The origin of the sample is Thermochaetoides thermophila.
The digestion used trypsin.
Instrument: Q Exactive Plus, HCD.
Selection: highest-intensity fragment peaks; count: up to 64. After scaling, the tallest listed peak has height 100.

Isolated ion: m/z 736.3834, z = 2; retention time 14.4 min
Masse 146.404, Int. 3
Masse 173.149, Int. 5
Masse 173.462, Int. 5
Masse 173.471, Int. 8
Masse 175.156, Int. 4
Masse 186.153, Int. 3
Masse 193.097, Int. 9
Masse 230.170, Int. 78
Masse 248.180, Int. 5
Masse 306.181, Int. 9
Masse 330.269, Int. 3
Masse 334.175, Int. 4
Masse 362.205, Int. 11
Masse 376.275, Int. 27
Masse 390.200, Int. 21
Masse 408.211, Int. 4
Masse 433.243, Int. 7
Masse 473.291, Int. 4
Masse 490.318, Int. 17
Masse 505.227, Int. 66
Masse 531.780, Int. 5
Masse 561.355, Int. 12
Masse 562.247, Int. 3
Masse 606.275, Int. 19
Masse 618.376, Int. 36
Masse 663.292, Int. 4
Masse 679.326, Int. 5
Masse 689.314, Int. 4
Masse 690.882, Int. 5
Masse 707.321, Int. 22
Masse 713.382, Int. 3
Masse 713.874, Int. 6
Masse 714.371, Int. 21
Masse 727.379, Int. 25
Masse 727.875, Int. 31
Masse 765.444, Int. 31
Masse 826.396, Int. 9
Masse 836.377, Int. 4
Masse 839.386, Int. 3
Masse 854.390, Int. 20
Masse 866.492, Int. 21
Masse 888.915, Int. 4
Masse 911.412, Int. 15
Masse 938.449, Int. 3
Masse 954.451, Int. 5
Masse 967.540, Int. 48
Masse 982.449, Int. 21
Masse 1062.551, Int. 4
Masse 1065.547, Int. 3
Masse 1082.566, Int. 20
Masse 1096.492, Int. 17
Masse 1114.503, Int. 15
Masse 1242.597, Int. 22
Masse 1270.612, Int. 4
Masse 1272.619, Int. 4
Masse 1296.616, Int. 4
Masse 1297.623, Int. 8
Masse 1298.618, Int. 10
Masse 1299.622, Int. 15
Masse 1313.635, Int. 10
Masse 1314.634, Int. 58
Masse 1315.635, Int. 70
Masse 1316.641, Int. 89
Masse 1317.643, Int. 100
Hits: {"(tmt)-C(cam)DTTFGANK(tmt)": "99%"}
PTMs: a TMT 6/10/11-plex tag on the N-terminus, carbamidomethylation on C1 and a TMT 6/10/11-plex tag on K9
Formula: C57[13C]8H104N14[15N]2O20S
Calculated monoisotopic mass: 1470.7543 Da
Share of listed intensity explained: 52%
Bond coverage: 8 of 8
Protein: Uncharacterized protein (CTHT_0034390, G0S669)
Taxon: Chaetomium thermophilum
Peak identities:
Masse 146.404, Int. 3 [unassigned]
Masse 173.149, Int. 5 [unassigned]
Masse 173.462, Int. 5 [unassigned]
Masse 173.471, Int. 8 [unassigned]
Masse 175.156, Int. 4 [unassigned]
Masse 186.153, Int. 3 [unassigned]
Masse 193.097, Int. 9 [unassigned]
Masse 230.170, Int. 78 [tag ion]
Masse 248.180, Int. 5 [unassigned]
Masse 306.181, Int. 9 [unassigned]
Masse 330.269, Int. 3 [unassigned]
Masse 334.175, Int. 4 [unassigned]
Masse 362.205, Int. 11 [a1]
Masse 376.275, Int. 27 [y1]
Masse 390.200, Int. 21 [b1]
Masse 408.211, Int. 4 [unassigned]
Masse 433.243, Int. 7 [unassigned]
Masse 473.291, Int. 4 [y2-NH3]
Masse 490.318, Int. 17 [y2]
Masse 505.227, Int. 66 [b2]
Masse 531.780, Int. 5 [unassigned]
Masse 561.355, Int. 12 [y3]
Masse 562.247, Int. 3 [unassigned]
Masse 606.275, Int. 19 [b3]
Masse 618.376, Int. 36 [y4]
Masse 663.292, Int. 4 [unassigned]
Masse 679.326, Int. 5 [a4]
Masse 689.314, Int. 4 [b4-H2O]
Masse 690.882, Int. 5 [unassigned]
Masse 707.321, Int. 22 [b4]
Masse 713.382, Int. 3 [unassigned]
Masse 713.874, Int. 6 [unassigned]
Masse 714.371, Int. 21 [unassigned]
Masse 727.379, Int. 25 [p-H2O^2+]
Masse 727.875, Int. 31 [p-NH3^2+]
Masse 765.444, Int. 31 [y5]
Masse 826.396, Int. 9 [a5]
Masse 836.377, Int. 4 [b5-H2O]
Masse 839.386, Int. 3 [unassigned]
Masse 854.390, Int. 20 [b5]
Masse 866.492, Int. 21 [y6]
Masse 888.915, Int. 4 [unassigned]
Masse 911.412, Int. 15 [b6]
Masse 938.449, Int. 3 [unassigned]
Masse 954.451, Int. 5 [a7]
Masse 967.540, Int. 48 [y7]
Masse 982.449, Int. 21 [b7]
Masse 1062.551, Int. 4 [unassigned]
Masse 1065.547, Int. 3 [y8-NH3]
Masse 1082.566, Int. 20 [y8]
Masse 1096.492, Int. 17 [b8]
Masse 1114.503, Int. 15 [unassigned]
Masse 1242.597, Int. 22 [unassigned]
Masse 1270.612, Int. 4 [unassigned]
Masse 1272.619, Int. 4 [unassigned]
Masse 1296.616, Int. 4 [unassigned]
Masse 1297.623, Int. 8 [unassigned]
Masse 1298.618, Int. 10 [unassigned]
Masse 1299.622, Int. 15 [unassigned]
Masse 1313.635, Int. 10 [unassigned]
Masse 1314.634, Int. 58 [unassigned]
Masse 1315.635, Int. 70 [unassigned]
Masse 1316.641, Int. 89 [unassigned]
Masse 1317.643, Int. 100 [unassigned]